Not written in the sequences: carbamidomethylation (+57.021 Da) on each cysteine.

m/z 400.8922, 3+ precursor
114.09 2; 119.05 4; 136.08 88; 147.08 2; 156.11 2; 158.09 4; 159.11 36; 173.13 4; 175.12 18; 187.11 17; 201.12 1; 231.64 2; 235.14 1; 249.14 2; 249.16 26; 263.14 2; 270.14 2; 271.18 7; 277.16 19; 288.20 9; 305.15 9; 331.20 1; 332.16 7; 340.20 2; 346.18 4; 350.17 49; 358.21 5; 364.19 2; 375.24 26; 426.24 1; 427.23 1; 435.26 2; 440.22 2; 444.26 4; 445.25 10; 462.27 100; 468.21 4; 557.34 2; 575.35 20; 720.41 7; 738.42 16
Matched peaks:
136.08,imm. Y
158.09,y(1)-NH3
159.11,a(2)
173.13,internal LS-CO
175.12,y(1)
187.11,b(2)
201.12,internal LS
231.64,y(4)++
249.16,internal YL-CO
263.14,internal VY
271.18,y(2)-NH3
277.16,internal YL
288.20,y(2)
332.16,b(3)-H2O
346.18,internal YLS-H2O
350.17,b(3)
358.21,y(3)-NH3
364.19,internal YLS
375.24,y(3)
440.22,internal YLY
444.26,y(4)-H2O
445.25,b(4)-H2O
462.27,y(4)
557.34,y(5)-H2O
575.35,y(5)
720.41,y(6)-H2O
738.42,y(6)
Best match: SVYLYLSSLR
Assignment confidence: confident
Modifications: none; Calculated monoisotopic mass: 1199.6550 Da; Protein match: Lipase member H (LIPH, Q8WWY8); Measured neutral mass: 1199.655 Da

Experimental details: The biological material was derived from Homo sapiens. Digestion: trypsin. The method of fragmentation was HCD.